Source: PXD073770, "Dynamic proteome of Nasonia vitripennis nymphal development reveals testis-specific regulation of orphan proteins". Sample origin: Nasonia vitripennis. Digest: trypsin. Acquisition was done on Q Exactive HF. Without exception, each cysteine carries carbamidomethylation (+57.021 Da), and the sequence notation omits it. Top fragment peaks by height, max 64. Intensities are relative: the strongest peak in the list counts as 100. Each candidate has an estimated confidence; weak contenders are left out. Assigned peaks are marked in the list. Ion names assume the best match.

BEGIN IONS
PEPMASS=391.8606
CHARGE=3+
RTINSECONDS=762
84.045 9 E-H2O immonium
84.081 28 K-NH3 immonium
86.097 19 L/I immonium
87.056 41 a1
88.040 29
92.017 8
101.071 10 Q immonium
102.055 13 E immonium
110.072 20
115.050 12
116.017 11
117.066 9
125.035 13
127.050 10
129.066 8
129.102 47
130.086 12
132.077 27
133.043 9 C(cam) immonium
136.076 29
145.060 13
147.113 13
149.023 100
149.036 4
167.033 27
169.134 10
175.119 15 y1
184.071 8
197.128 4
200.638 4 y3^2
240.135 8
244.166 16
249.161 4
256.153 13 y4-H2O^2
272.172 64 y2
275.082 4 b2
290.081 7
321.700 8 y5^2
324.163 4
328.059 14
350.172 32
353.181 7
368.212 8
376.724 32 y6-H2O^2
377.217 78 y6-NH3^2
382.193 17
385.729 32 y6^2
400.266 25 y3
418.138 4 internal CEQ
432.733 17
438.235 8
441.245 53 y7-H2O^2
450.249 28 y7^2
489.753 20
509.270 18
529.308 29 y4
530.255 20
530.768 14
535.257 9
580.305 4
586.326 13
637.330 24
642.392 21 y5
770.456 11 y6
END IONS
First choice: NCEQLEKPR
ID confidence: 0.99
Not ruled out: n/a
Modifications: only the fixed ones; Theoretical neutral mass: 1172.5608 Da; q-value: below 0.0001; Taxon: Nasonia vitripennis; Neutral mass: 1172.560 Da